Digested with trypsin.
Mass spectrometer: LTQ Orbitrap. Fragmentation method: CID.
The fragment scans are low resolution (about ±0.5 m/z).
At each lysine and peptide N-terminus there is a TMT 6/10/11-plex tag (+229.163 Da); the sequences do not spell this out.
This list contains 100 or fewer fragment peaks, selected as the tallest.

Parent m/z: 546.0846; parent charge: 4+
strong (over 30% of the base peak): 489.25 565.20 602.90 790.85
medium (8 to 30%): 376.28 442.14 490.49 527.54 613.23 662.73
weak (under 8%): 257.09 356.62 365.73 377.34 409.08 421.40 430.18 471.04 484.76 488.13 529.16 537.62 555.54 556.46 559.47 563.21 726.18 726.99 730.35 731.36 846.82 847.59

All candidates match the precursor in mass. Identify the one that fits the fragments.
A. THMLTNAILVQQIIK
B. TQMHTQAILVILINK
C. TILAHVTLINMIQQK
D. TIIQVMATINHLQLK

THMLTNAILVQQIIK, listed as A. b and y ions matched to peaks: 13 for A, 6 for B, 1 for C and 6 for D.

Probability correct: 0.99
Marked peaks: b_4^2 356.62; y_1 376.28; y_1+i 377.34; y_2 489.25; b_8^2 556.46; b_9^2 613.23; b_10^2 662.73; y_4 730.35; y_4+i 731.36; b_12^2 790.85